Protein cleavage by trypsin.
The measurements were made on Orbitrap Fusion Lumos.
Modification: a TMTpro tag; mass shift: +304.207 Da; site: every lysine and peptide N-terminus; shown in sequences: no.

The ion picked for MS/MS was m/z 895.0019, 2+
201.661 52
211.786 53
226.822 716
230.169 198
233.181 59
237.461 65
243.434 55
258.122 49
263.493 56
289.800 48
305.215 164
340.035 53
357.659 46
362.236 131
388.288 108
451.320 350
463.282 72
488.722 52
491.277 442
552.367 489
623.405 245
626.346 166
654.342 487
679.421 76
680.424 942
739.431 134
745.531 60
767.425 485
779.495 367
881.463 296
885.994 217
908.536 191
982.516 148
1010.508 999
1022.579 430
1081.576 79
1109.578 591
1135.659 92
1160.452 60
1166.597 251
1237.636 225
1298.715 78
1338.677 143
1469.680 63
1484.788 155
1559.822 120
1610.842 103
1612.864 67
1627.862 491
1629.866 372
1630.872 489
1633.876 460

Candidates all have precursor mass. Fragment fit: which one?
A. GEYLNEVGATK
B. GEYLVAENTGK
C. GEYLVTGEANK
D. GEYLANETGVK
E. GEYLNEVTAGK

A, peptide GEYLNEVGATK. For the b and y ions, the match counts are 19 for A, 9 for B, 9 for C, 9 for D and 15 for E.

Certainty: almost certain
Peak labels: b(6) at 1010.508, y(4) at 680.424, b(7) at 1109.578, y(2) at 552.367, b(3) at 654.342, b(4) at 767.425, b(2) at 491.277, y(7) at 1022.579, y(5) at 779.495, y(1) at 451.320, b(5) at 881.463, b(8) at 1166.597, y(3) at 623.405, b(9) at 1237.636, parent-H2O++ at 885.994, y(6) at 908.536, a(3) at 626.346, intact tag at 305.215, a(6) at 982.516, b(10) at 1338.677, a(4) at 739.431, b(1) at 362.236, y(8) at 1135.659, a(7) at 1081.576, y(9) at 1298.715, a(2) at 463.282